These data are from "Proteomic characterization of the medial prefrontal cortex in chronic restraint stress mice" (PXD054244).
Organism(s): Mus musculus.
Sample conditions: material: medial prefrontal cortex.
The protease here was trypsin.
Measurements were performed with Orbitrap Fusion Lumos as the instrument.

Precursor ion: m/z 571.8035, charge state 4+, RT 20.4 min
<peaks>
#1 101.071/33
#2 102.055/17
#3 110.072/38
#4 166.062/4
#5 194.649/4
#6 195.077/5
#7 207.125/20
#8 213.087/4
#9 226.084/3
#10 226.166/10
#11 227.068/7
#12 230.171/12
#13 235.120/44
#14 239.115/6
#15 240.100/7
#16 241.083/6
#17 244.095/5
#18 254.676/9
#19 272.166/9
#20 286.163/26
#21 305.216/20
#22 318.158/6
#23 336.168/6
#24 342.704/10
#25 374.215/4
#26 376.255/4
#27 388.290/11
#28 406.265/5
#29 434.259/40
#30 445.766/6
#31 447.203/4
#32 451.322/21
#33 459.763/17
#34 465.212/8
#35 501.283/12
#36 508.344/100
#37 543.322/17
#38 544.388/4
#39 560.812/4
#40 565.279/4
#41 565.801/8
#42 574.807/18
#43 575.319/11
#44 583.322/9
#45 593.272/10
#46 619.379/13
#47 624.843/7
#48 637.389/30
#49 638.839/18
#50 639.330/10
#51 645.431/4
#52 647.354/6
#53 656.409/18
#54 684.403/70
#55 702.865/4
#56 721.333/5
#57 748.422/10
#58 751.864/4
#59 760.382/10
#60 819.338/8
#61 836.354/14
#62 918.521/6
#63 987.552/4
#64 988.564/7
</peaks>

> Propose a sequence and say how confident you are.
[TMTpro]-EHIPHTEQQDQEGK[TMTpro]
Probability: 0.99

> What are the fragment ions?
y1+ +K[TMTpro] at 451.32, y1++ at 226.17, y2+ +G at 508.34, y2++ at 254.68, y3+ +E at 637.39, b1+ +[TMTpro]-E at 434.26, b2++ +H at 286.16, b3+ +I at 684.40, b3++ at 342.70, b5+ +PH at 918.52, b5++ at 459.76, b7++ +TE at 574.81, b8++ +Q at 638.84, b9++ +Q at 702.87, b10++ +D at 760.38, y3-H2O+ at 619.38, y4-NH3+ at 748.42, b6-H2O++ at 501.28, b7-H2O++ at 565.80, b10-NH3++ at 751.86, a1+ at 406.27, a2+ at 543.32, a3+ at 656.41, internal PH-CO at 207.13, internal PH at 235.12, internal HT at 239.12, internal QD at 244.10, internal PHT-H2O at 318.16, internal PHT at 336.17, internal PHTE at 465.21, internal PHTEQ at 593.27, internal PHTEQQ at 721.33, Q immonium at 101.07, E immonium at 102.06, H immonium at 110.07, whole tag at 305.22